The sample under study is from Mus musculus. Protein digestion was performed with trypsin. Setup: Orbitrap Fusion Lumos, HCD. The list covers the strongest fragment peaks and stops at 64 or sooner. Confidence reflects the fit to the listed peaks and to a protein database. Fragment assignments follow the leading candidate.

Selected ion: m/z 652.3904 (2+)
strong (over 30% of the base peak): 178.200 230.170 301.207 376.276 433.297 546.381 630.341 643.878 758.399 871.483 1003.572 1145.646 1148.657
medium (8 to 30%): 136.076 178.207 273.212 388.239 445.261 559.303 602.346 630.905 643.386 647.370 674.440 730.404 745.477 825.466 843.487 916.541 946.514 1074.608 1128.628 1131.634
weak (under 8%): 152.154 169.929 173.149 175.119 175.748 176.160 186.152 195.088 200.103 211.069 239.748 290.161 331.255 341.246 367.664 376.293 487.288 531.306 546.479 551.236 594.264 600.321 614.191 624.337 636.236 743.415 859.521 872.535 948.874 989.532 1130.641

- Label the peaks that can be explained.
  376.276 is y1 +K[TMT6plex], 433.297 is y2 +G, 546.381 is y3 +I, 674.440 is y4 +Q, 745.477 is y5 +A, 859.521 is y6 +N, 916.541 is y7 +G, 1003.572 is y8 +S, 301.207 is b1 +[TMT6plex]-A, 388.239 is b2 +S, 445.261 is b3 +G, 559.303 is b4 +N, 630.341 is b5 +A, 758.399 is b6 +Q, 871.483 is b7 +I, 273.212 is a1, 531.306 is a4, 602.346 is a5, 730.404 is a6, 843.487 is a7, 643.386 is p-H2O++, 643.878 is p-NH3++, 200.103 is int. AQ, 230.170 is whole tag

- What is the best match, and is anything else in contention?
  [TMT6plex]-ASGNAQIGK[TMT6plex] 0.99

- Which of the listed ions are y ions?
  y1, y2, y3, y4, y5, y6, y7 and y8.

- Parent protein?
  Peroxiredoxin-2 (Prdx2, Q61171), residues 2 to 10.